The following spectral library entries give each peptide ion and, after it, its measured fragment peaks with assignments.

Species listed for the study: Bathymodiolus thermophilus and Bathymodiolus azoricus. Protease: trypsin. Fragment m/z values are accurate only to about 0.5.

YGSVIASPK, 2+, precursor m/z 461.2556
136.03 / 24
148.10 / 13
169.23 / 10
193.15 / 12
221.10 / 94 (b2)
226.26 / 11
234.28 / 22
244.29 / 33 (y2)
308.24 / 48 (b3)
331.30 / 96 (y3)
332.35 / 11
342.45 / 166 (y7-H2O^2)
351.39 / 12
361.33 / 20
362.33 / 11
379.33 / 25
384.36 / 21 (y4-H2O)
389.33 / 68 (b4-H2O)
390.37 / 15 (b4-H2O M+1)
402.34 / 111 (y4)
403.39 / 26 (y4 M+1)
407.28 / 43 (b4)
416.05 / 10
439.32 / 15
442.58 / 11
443.69 / 33
452.43 / 999 (parent-H2O^2)
453.39 / 33
492.37 / 21 (a5)
502.37 / 24 (b5-H2O)
515.34 / 251 (y5)
516.34 / 68 (y5 M+1)
520.27 / 36 (b5)
521.32 / 11 (b5 M+1)
535.73 / 14
544.55 / 27
573.34 / 38 (b6-H2O)
589.47 / 15
591.36 / 35 (b6)
609.03 / 14
614.42 / 97 (y6)
615.42 / 19 (y6 M+1)
678.35 / 12
683.39 / 22 (y7-H2O)
701.48 / 176 (y7)
702.53 / 62 (y7 M+1)
758.50 / 74 (y8)
759.54 / 26 (y8 M+1)
Confidence: confident

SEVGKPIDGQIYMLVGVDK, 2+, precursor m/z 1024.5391
418.27 / 32 (y4)
501.42 / 34 (b5)
517.36 / 26 (y5)
564.23 / 24
583.40 / 74 (y10^2)
640.38 / 107
641.36 / 32
682.50 / 34
695.37 / 26
753.66 / 31
764.45 / 23
774.76 / 37
781.48 / 460
824.45 / 31
826.50 / 144 (b8)
827.48 / 999
828.50 / 34
838.70 / 64 (y15^2)
867.38 / 77
868.34 / 27
916.72 / 142 (y17^2)
917.57 / 45
924.53 / 59 (y8)
925.63 / 27 (y8 M+1)
954.59 / 27
996.58 / 37
997.60 / 28
1006.74 / 50
1007.44 / 64
1009.64 / 28
1015.71 / 137 (parent-H2O^2)
1016.60 / 25
1124.62 / 31 (b11)
1125.61 / 64
1222.63 / 235 (y11)
1223.68 / 158 (y11 M+1)
1224.61 / 91
1225.66 / 42
1287.75 / 26 (b12)
1304.68 / 22
1337.79 / 67 (y12)
1338.75 / 37 (y12 M+1)
1353.62 / 71
1354.63 / 60
1408.68 / 79
1409.71 / 61
1410.76 / 27
1418.64 / 28 (b13)
1484.72 / 49
1485.72 / 38
1532.01 / 33
1532.86 / 27
1547.89 / 522 (y14)
1548.83 / 405 (y14 M+1)
1549.83 / 194
1620.80 / 28
1631.08 / 58
1631.92 / 37
1686.92 / 38
1687.88 / 23
1786.96 / 26 (b17)
1787.99 / 27 (b17 M+1)
1901.98 / 37 (b18)
1902.84 / 40 (b18 M+1)
Confidence: confident

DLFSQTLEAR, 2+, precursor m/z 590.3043
201.18 / 119 (a2)
229.15 / 105 (b2)
246.29 / 124 (y2)
331.38 / 74
375.35 / 192 (y3)
376.30 / 172
377.34 / 28
394.21 / 16
439.86 / 18
458.76 / 21
463.27 / 51 (b4)
464.39 / 20 (b4 M+1)
467.24 / 64
467.85 / 50
476.49 / 380 (y8^2)
488.34 / 138 (y4)
489.31 / 24 (y4 M+1)
491.81 / 18
503.43 / 17
533.02 / 51 (y9^2)
542.32 / 21
545.28 / 25
546.35 / 25
558.31 / 17
568.84 / 64
572.52 / 110
573.35 / 87
578.26 / 16
581.47 / 999 (parent-H2O^2)
582.41 / 17
616.41 / 43
674.25 / 21
675.43 / 29 (b6-NH3)
684.63 / 22
687.49 / 21
692.35 / 56 (b6)
693.50 / 29 (b6 M+1)
717.47 / 140 (y6)
718.46 / 40 (y6 M+1)
747.21 / 22
754.74 / 21
763.66 / 66
764.62 / 17
770.49 / 17
772.04 / 21
786.53 / 33 (y7-H2O)
787.46 / 68
788.43 / 65
792.01 / 17
804.43 / 377 (y7)
805.47 / 199 (b7)
806.57 / 52 (b7 M+1)
819.40 / 19
869.51 / 22
916.47 / 37 (b8-H2O)
917.38 / 31
933.51 / 27 (y8-H2O)
934.47 / 103 (b8)
935.46 / 29 (b8 M+1)
951.51 / 264 (y8)
952.53 / 98 (y8 M+1)
988.55 / 17 (b9-NH3)
1005.57 / 29 (b9)
1006.62 / 38
Confidence: confident

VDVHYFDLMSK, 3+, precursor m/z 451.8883
169.16 / 21
187.25 / 15
215.20 / 65 (b2)
237.19 / 15
244.21 / 16
283.33 / 12
293.56 / 15
338.20 / 10
352.34 / 16
365.31 / 34 (y3)
367.47 / 61
371.04 / 10
408.44 / 12
423.37 / 20 (a4)
431.37 / 11
433.31 / 12
434.46 / 48
438.98 / 50 (b7^2)
442.94 / 52
443.91 / 12
474.40 / 14
478.41 / 34 (y4)
479.44 / 14 (y4 M+1)
521.02 / 69 (y8^2)
521.79 / 13
561.08 / 12
561.89 / 15
570.52 / 614 (y9^2)
571.29 / 73
593.37 / 41 (y5)
594.37 / 14 (y5 M+1)
610.43 / 14
619.04 / 37 (y10-H2O^2)
620.10 / 13
628.02 / 999 (y10^2)
628.90 / 129
660.46 / 43
663.42 / 10
698.49 / 26
699.51 / 15
740.40 / 12
777.46 / 13
903.54 / 23 (y7)
904.53 / 25
Confidence: confident